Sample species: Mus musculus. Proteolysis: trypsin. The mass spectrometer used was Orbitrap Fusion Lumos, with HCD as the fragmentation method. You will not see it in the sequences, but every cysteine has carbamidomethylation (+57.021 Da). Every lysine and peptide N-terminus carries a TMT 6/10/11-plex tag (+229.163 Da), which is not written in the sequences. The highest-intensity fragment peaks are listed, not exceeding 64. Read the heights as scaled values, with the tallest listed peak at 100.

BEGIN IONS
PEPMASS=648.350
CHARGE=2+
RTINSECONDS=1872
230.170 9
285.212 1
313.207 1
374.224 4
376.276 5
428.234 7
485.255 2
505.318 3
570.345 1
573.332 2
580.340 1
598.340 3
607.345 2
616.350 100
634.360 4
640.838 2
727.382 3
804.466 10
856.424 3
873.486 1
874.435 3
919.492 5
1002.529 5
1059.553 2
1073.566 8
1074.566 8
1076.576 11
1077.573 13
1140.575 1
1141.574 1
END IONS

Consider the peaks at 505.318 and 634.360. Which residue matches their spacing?
Observed difference: 129.042. Matching residue: glutamate (E). Residue mass: 129.043.

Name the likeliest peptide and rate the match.
M[Oxidation]DGIEEK (firm, 99%)

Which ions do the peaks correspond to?
tag ion	230.170
y4^2+	374.224
y1	376.276
b2-CH4SO	428.234
b3-CH4SO	485.255
y2	505.318
b4-CH4SO	598.340
y3-H2O	616.350
y3	634.360
b5-CH4SO	727.382
y5	804.466
b6-CH4SO	856.424
y6	919.492

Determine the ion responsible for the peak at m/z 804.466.
m/z 804.466 corresponds to y5, i.e. the last 5 residues (GIEEK), charge 1+.